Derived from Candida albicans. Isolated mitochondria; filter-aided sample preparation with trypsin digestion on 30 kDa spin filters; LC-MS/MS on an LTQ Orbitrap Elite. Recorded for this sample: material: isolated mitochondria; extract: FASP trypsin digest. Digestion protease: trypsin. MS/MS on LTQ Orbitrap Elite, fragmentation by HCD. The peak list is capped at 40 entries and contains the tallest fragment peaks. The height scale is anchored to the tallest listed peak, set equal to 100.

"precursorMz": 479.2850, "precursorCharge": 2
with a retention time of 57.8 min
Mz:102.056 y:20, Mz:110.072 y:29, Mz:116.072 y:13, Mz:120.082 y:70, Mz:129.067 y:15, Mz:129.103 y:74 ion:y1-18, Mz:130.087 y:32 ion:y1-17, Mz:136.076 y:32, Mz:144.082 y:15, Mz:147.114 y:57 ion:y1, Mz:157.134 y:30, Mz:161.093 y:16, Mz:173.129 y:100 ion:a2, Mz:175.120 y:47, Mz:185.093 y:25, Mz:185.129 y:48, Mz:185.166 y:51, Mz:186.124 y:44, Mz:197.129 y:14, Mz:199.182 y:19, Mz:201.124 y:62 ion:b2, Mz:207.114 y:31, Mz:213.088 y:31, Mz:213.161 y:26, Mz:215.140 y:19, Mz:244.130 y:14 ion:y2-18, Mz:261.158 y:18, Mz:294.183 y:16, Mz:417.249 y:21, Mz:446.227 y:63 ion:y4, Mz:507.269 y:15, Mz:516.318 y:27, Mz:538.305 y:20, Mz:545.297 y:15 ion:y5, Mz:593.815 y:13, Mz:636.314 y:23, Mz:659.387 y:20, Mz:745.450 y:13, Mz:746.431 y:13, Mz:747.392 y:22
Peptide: SIVLVPSDK
Confidence in the match: 99%
Mods: none
Elemental formula: C43H76N10O14
Bonds covered: 4 of 8
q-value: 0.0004
Source protein: Obg-like ATPase homolog (CAALFM_C604450WA, A0A1D8PQE7)
Protein's organism: Candida albicans
Stretches of unproven order: S1-I2, V3-L4, P6-D8